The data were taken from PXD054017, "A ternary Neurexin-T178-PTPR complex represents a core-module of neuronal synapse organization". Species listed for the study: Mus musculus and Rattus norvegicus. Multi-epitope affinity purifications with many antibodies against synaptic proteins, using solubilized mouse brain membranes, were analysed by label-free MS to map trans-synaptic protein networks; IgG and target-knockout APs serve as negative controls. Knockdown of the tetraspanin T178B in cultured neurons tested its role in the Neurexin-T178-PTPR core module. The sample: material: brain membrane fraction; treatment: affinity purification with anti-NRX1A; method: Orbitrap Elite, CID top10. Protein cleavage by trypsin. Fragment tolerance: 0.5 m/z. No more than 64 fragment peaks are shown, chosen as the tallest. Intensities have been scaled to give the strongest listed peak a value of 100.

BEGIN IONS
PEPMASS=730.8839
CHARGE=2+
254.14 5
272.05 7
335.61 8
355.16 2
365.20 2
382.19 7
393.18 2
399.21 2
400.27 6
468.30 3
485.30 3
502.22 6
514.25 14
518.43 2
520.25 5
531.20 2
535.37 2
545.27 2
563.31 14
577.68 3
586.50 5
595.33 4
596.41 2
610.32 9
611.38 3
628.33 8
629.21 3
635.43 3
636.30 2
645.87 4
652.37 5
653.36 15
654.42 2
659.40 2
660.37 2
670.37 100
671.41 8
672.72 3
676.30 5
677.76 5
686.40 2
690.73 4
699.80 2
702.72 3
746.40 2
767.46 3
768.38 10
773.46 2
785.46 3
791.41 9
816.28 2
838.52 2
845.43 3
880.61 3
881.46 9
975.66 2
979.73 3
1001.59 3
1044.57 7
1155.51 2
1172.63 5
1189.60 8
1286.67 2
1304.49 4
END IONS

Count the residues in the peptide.
Its length is 12 residues.

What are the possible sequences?
* [Carbamidomethyl]-LTQYIDGQGRPR	0.90

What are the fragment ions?
335.61 = y6++, 382.19 = b3-H2O, 393.18 = y7++, 400.27 = b3, 468.30 = y4-NH3, 485.30 = y4, 535.37 = a4, 545.27 = b4-H2O, 563.31 = b4, 645.87 = y11++, 652.37 = y6-H2O, 653.36 = y6-NH3, 654.42 = y6-NH3 13C, 659.40 = b5-NH3, 670.37 = y6, 671.41 = y6 13C, 676.30 = b5, 767.46 = y7-H2O, 768.38 = y7-NH3, 773.46 = b6-H2O, 785.46 = y7, 791.41 = b6, 881.46 = y8-NH3, 1044.57 = y9-NH3, 1189.60 = y10 or b10, 1286.67 = b11